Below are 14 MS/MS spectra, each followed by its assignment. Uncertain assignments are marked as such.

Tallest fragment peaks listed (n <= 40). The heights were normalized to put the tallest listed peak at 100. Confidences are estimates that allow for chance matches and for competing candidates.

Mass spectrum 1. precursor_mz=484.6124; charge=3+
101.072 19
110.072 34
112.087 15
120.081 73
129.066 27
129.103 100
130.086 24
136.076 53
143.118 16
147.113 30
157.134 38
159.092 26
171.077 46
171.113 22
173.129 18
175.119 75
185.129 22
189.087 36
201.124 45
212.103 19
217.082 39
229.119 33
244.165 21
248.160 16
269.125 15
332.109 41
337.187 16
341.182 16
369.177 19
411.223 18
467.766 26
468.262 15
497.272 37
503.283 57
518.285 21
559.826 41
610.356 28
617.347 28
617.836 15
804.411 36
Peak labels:
  147.113 y1 +K
  248.160 y2 +T
  341.182 b3 +KPD
  497.272 b5 +GV
  610.356 b6 +L
  129.103 y1-H2O
  130.086 y1-NH3
Shortlist: {"KPDGVLPNGLNVTK": "90%"}
Mods: none
Molecular formula: C64H110N18O20
Matched intensity: 20%
Bond coverage: 5 of 13
Species: Neurospora crassa
Neutral mass: 1450.815 Da

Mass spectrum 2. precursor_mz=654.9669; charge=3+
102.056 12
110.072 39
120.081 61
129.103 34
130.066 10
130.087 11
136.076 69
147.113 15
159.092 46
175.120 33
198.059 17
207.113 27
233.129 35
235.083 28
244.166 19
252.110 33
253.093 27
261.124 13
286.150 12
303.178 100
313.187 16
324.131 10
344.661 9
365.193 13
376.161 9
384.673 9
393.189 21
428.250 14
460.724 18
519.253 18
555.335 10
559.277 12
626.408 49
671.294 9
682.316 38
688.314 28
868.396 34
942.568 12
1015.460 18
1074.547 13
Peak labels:
  175.120 y1 +R
  303.178 y2 +Q
  519.253 y4 +TD
  682.316 y5 +Y
  868.396 y6 +W
  1015.460 y7 +F
  252.110 b2 +NH
  365.193 b3 +I
  559.277 b5 +GH
  688.314 b6 +E
  344.661 b6 2+
  393.189 b7 2+ +P
  286.150 y2-NH3
  235.083 b2-NH3
  671.294 b6-NH3
  384.673 b7-NH3 2+
  233.129 int. PY-CO
  261.124 int. PY
  324.131 int. GHE
  102.056 Imm-E
  110.072 Imm-H
  120.081 Imm-F
  136.076 Imm-Y
  159.092 Imm-W
Shortlist: {"NHIGHEPYFWYTDQR": "99%"}
Mods: none
Molecular formula: C91H119N25O25
Matched intensity: 70%
Bond coverage: 11 of 14
Species: Neurospora crassa
Neutral mass: 1961.879 Da

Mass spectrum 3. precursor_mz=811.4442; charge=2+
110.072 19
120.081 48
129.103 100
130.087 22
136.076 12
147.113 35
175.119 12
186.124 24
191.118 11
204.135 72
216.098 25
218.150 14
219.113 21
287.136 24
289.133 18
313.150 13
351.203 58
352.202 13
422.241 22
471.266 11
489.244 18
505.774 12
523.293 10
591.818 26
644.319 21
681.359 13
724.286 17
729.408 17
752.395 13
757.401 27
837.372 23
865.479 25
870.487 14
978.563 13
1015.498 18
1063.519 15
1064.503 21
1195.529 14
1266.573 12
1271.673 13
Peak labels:
  147.113 y1 +K
  204.135 y2 +G
  351.203 y3 +F
  422.241 y4 +A
  523.293 y5 +T
  681.359 y7 +SA
  752.395 y8 +A
  865.479 y9 +L
  978.563 y10 +I
  186.124 b2 +KG
  644.319 b6
  757.401 b7 +I
  870.487 b8 +L
  471.266 b9 2+ +A
  1271.673 b13
  129.103 y1-H2O
  130.087 y1-NH3
  489.244 b5-H2O
  505.774 b10-H2O 2+
  591.818 b12-H2O 2+
  729.408 a7
  191.118 int. AF-CO
  219.113 int. AF
  110.072 Imm-H
  120.081 Imm-F
  136.076 Imm-Y
Shortlist: {"KGGYTHILASATAFGK": "90%"}
Mods: none
Molecular formula: C74H116N20O21
Matched intensity: 74%
Bond coverage: 10 of 15
Species: Neurospora crassa
Neutral mass: 1620.874 Da

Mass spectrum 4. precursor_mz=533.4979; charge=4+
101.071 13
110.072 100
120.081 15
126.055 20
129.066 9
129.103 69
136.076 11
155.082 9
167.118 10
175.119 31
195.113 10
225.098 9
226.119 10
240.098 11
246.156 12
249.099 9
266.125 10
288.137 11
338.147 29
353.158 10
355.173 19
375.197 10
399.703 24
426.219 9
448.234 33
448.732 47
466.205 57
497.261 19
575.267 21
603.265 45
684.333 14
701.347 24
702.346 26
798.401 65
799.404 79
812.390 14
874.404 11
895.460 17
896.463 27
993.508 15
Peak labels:
  684.333 y6
  812.390 y8 +GA
  129.103 y1-H2O
  101.071 Imm-Q
  110.072 Imm-H
  120.081 Imm-F
Shortlist: {"TKFAEQQQDGDAGAAEAHEK": "60%"}
Neutral mass: 2129.962 Da

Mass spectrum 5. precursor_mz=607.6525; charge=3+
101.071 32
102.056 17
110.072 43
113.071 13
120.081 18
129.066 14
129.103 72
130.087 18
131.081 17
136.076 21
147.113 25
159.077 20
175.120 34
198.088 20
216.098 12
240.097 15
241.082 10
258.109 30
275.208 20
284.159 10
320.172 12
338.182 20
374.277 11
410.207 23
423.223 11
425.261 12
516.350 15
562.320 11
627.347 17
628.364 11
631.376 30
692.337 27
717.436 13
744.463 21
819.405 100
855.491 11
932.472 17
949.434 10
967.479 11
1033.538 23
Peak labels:
  147.113 y1 +K
  275.208 y2 +K
  374.277 y3 +V
  516.350 y5 +AA
  631.376 y6 +D
  744.463 y7 +I
  338.182 b3 +LSH
  692.337 b7
  949.434 b9 +QE
  129.103 y1-H2O
  130.087 y1-NH3
  855.491 y8-NH3
  320.172 b3-H2O
  240.097 int. EGA-H2O
  258.109 int. EGA
  101.071 Imm-Q
  102.056 Imm-E
  110.072 Imm-H
Shortlist: {"LSHPEGAQEQIDAAVKK": "99%"}
Mods: none
Molecular formula: C78H129N23O27
Matched intensity: 50%
Bond coverage: 9 of 16
Species: Neurospora crassa
Neutral mass: 1819.936 Da

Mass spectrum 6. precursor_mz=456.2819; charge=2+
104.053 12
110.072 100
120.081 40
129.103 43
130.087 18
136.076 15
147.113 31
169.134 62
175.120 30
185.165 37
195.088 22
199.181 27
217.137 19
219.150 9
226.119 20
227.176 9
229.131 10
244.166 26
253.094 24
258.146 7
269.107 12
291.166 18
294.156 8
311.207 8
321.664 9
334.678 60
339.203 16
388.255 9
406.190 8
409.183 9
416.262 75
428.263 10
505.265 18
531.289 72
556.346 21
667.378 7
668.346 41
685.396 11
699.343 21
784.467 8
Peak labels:
  147.113 y1 +K
  388.255 y4 +GLA
  556.346 y6 +PA
  227.176 b2 +LL
  129.103 y1-H2O
  130.087 y1-NH3
  667.378 y7-H2O
  199.181 a2
Shortlist: {"LLEPAGLAK": "98%"}
Mods: none
Molecular formula: C42H74N10O12
Matched intensity: 17%
Bond coverage: 4 of 8
Species: Neurospora crassa
Neutral mass: 910.549 Da

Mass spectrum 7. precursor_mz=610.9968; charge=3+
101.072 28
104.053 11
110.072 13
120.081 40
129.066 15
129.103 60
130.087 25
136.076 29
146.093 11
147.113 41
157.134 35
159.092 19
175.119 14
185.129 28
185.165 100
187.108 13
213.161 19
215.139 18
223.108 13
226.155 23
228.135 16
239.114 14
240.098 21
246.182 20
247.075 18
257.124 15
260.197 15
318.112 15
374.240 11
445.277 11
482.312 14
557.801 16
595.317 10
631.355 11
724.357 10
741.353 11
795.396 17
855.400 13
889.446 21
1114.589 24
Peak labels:
  147.113 y1 +K
  260.197 y2 +I
  374.240 y3 +N
  445.277 y4 +A
  631.355 y5 +W
  889.446 y7 +EE
  1114.589 y9 +PK
  557.801 y9 2+
  213.161 b2 +LV
  129.103 y1-H2O
  130.087 y1-NH3
  185.165 a2
  226.155 int. PK
  228.135 int. VQ
  257.124 int. QQ
  741.353 int. PKEEWA
  101.072 Imm-Q
  120.081 Imm-F
  159.092 Imm-W
Shortlist: {"LVQQFTPKEEWANIK": "99%"}
Mods: none
Molecular formula: C85H131N21O24
Matched intensity: 59%
Bond coverage: 8 of 14
Species: Neurospora crassa
Neutral mass: 1829.969 Da

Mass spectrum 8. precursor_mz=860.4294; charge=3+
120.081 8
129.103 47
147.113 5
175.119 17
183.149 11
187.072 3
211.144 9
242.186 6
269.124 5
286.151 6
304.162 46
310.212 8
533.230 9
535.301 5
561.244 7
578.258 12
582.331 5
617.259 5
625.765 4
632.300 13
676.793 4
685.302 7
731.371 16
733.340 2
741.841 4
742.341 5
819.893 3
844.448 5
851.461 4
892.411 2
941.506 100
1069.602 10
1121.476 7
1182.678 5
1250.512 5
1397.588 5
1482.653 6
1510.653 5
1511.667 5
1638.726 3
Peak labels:
  175.119 y1 +R
  304.162 y2 +E
  533.230 y5 +GGD
  632.300 y6 +V
  731.371 y7 +V
  844.448 y8 +I
  941.506 y9 +P
  1069.602 y10 +K
  535.301 y10 2+
  1182.678 y11 +L
  286.151 b2 +ER
  578.258 b4 +YE
  892.411 b7 +KGE
  1121.476 b9 +ND
  561.244 b9 2+
  1250.512 b10 +E
  625.765 b10 2+
  1397.588 b11 +F
  1510.653 b12 +L
  819.893 b13 2+ +K
  269.124 b2-NH3
  617.259 b10-NH3 2+
  183.149 int. PI-CO
  187.072 int. GE
  211.144 int. PI
  242.186 int. LK
  310.212 int. PIV
  120.081 Imm-F
  1511.667 b12 iso1
Shortlist: {"ERYEKGENDEFLKPIVVGGDER": "99%"}
Mods: none
Molecular formula: C112H175N31O39
Matched intensity: 79%
Bond coverage: 14 of 21
Species: Neurospora crassa
Neutral mass: 2578.266 Da

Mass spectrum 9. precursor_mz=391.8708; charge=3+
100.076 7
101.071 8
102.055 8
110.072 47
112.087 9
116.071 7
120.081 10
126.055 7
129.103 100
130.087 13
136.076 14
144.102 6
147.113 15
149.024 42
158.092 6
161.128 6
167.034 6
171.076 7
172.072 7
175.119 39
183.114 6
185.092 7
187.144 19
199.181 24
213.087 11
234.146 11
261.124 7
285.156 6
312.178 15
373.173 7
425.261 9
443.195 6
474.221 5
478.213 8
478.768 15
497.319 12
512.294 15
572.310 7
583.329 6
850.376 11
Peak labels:
  147.113 y1 +K
  234.146 y2 +S
  478.213 y4 +DE
  850.376 y7 +DEK
  474.221 y8 2+ +P
  129.103 y1-H2O
  130.087 y1-NH3
  199.181 a2
  102.055 Imm-E
Shortlist: {"IIPDEKDESK": "99%"}
Mods: none
Molecular formula: C50H84N12O20
Matched intensity: 34%
Bond coverage: 5 of 9
Species: Neurospora crassa
Neutral mass: 1172.591 Da

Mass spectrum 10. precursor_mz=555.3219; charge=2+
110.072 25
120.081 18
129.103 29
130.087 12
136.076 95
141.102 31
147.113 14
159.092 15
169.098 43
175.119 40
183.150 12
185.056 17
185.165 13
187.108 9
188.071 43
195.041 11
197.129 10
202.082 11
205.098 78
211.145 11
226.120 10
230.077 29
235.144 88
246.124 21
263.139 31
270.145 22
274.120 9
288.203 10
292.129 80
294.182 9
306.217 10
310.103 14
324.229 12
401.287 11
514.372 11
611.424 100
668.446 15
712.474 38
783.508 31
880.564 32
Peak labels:
  175.119 y1 +R
  288.203 y2 +I
  401.287 y3 +L
  514.372 y4 +I
  611.424 y5 +P
  306.217 y5 2+
  712.474 y6 +T
  783.508 y7 +A
  880.564 y8 +P
  230.077 b2 +DN
  310.103 b3-NH3
  202.082 a2
  270.145 int. PAT
  324.229 int. PIL
Shortlist: {"DNPATPILIR": "99%"}
Mods: none
Molecular formula: C49H84N14O15
Matched intensity: 33%
Bond coverage: 8 of 9
Species: Neurospora crassa
Neutral mass: 1108.629 Da

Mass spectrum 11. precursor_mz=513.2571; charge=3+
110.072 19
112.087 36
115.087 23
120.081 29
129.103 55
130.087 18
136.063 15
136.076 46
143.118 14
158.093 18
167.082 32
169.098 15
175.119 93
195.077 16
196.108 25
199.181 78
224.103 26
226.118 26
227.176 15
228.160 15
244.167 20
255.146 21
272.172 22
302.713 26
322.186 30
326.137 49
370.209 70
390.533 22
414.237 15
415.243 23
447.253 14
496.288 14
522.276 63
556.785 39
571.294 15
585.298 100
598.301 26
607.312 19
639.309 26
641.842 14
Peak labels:
  175.119 y1 +R
  522.276 y9 2+
  227.176 b2 +IL
  158.093 y1-NH3
  571.294 y5-NH3
  556.785 y10-H3PO4 2+
  607.312 y11-H3PO4 2+
  199.181 a2
  112.087 Imm-R-NH3
Shortlist: {"ILTS[+79.9663]PQVMEAGRR": "90%"}
Mods: phosphorylation on S4
Molecular formula: C61H109N20O22PS
Matched intensity: 30%
Bond coverage: 3 of 12
Species: Neurospora crassa
Neutral mass: 1536.749 Da

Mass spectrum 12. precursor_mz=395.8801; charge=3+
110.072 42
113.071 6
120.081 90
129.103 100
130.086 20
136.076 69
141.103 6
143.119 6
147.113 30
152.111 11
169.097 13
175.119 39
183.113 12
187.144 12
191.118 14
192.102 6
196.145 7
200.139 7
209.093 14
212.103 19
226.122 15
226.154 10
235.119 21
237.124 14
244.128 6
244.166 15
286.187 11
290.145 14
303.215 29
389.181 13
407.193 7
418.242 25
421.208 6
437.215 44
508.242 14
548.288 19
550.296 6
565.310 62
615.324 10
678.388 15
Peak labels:
  147.113 y1 +K
  303.215 y2 +R
  152.111 y2 2+
  418.242 y3 +D
  565.310 y4 +F
  678.388 y5 +I
  244.128 b2 +DK
  407.193 b3 +Y
  508.242 b4 +T
  129.103 y1-H2O
  130.086 y1-NH3
  286.187 y2-NH3
  548.288 y4-NH3
  226.122 b2-H2O
  389.181 b3-H2O
  120.081 Imm-F
  136.076 Imm-Y
Shortlist: {"DKYTIFDRK": "99%"}
Mods: none
Molecular formula: C54H84N14O16
Matched intensity: 61%
Bond coverage: 7 of 8
Species: Neurospora crassa
Neutral mass: 1184.618 Da

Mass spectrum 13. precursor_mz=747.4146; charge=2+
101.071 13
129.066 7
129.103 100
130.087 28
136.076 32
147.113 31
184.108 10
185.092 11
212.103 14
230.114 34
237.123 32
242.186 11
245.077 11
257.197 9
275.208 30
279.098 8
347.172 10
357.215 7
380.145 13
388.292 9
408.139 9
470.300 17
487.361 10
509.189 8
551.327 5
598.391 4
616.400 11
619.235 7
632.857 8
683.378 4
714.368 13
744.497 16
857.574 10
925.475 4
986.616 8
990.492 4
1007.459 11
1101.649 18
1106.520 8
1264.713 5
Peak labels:
  147.113 y1 +K
  275.208 y2 +K
  388.292 y3 +I
  487.361 y4 +V
  616.400 y5 +E
  744.497 y6 +K
  857.574 y7 +I
  986.616 y8 +E
  1101.649 y9 +D
  551.327 y9 2+
  1264.713 y10 +Y
  632.857 y10 2+
  683.378 y11 2+ +T
  129.066 b2 +GA
  230.114 b3 +T
  1007.459 b9
  1106.520 b10 +V
  129.103 y1-H2O
  130.087 y1-NH3
  257.197 y2-H2O
  598.391 y5-H2O
  212.103 b3-H2O
  619.235 b6-H2O
  101.071 a2
  242.186 int. IK
  245.077 int. DE
  279.098 int. YD
  357.215 int. KEV
  380.145 int. TYD
  408.139 int. YDE
  470.300 int. IKEV
  509.189 int. TYDE
  136.076 Imm-Y
Shortlist: {"GATYDEIKEVIKK": "99%"}
Mods: none
Molecular formula: C67H112N16O22
Matched intensity: 86%
Bond coverage: 11 of 12
Species: Neurospora crassa
Neutral mass: 1492.815 Da

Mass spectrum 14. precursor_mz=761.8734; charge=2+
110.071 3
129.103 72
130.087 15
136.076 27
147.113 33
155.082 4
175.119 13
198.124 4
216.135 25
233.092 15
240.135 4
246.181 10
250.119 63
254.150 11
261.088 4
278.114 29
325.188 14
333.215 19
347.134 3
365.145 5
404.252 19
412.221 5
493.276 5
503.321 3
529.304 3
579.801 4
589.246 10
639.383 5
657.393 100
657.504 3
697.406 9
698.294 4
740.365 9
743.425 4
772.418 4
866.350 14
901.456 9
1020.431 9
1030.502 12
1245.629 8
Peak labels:
  147.113 y1 +K
  246.181 y2 +V
  333.215 y3 +S
  404.252 y4 +A
  503.321 y5 +V
  657.393 y7 +PG
  772.418 y8 +D
  901.456 y9 +E
  1030.502 y10 +E
  579.801 y11 2+ +K
  1245.629 y12 +S
  278.114 b2 +NY
  365.145 b3 +S
  866.350 b7
  1020.431 b9 +PG
  129.103 y1-H2O
  130.087 y1-NH3
  639.383 y7-H2O
  261.088 b2-NH3
  347.134 b3-H2O
  250.119 a2
  155.082 int. PG
  198.124 int. SK-H2O
  216.135 int. SK
  254.150 int. PGV
  325.188 int. PGVA
  412.221 int. PGVAS
  136.076 Imm-Y
Shortlist: {"NYSKEEDPGVASVK": "99%"}
Mods: none
Molecular formula: C65H103N17O25
Matched intensity: 87%
Bond coverage: 11 of 13
Species: Neurospora crassa
Neutral mass: 1521.732 Da

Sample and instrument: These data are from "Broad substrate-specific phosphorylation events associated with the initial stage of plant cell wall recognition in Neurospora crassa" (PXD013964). The sample originates from Neurospora crassa. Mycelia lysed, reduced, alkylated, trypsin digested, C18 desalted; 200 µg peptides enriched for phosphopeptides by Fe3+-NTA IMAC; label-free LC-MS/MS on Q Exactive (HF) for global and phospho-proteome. Enzyme used for proteolysis: trypsin.